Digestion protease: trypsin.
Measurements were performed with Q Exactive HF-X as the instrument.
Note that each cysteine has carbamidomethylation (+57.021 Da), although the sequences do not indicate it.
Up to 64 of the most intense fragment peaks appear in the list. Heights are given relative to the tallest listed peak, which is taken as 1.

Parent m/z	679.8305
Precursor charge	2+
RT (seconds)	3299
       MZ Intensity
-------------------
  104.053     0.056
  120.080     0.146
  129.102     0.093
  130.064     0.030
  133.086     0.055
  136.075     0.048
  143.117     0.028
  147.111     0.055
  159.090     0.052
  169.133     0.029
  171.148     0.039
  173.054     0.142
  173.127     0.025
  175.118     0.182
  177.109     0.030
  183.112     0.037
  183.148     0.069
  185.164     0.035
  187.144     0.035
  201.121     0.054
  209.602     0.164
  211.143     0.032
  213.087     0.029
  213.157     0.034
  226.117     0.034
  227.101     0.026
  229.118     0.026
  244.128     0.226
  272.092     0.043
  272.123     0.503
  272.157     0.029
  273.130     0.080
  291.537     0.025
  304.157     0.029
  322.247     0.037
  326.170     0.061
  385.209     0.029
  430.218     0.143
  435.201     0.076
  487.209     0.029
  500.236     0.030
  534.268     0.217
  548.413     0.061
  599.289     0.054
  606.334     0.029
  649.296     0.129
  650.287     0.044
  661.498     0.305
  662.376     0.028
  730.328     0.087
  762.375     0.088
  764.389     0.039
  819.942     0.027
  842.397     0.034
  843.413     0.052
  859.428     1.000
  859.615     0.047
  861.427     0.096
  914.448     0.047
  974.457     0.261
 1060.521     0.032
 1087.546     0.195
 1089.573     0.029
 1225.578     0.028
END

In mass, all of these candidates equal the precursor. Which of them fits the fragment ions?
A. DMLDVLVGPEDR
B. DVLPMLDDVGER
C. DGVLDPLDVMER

DGVLDPLDVMER, choice C. Matched b and y ions by option: 2 for A, 2 for B and 14 for C.

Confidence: probable
Fragment matches:
m/z 104.053: imm M
m/z 173.054: b2
m/z 175.118: y1
m/z 183.148: PL-CO internal
m/z 185.164: VL-CO internal
m/z 201.121: LD-CO internal
m/z 211.143: PL internal
m/z 213.087: DP internal
m/z 213.157: VL internal
m/z 229.118: LD internal
m/z 244.128: a3
m/z 272.123: b3
m/z 304.157: y2
m/z 326.170: LDP internal
m/z 385.209: b4
m/z 430.218: y7++
m/z 435.201: y3
m/z 500.236: b5
m/z 534.268: y4
m/z 649.296: y5
m/z 762.375: y6
m/z 842.397: y7-NH3
m/z 859.428: y7
m/z 974.457: y8
m/z 1087.546: y9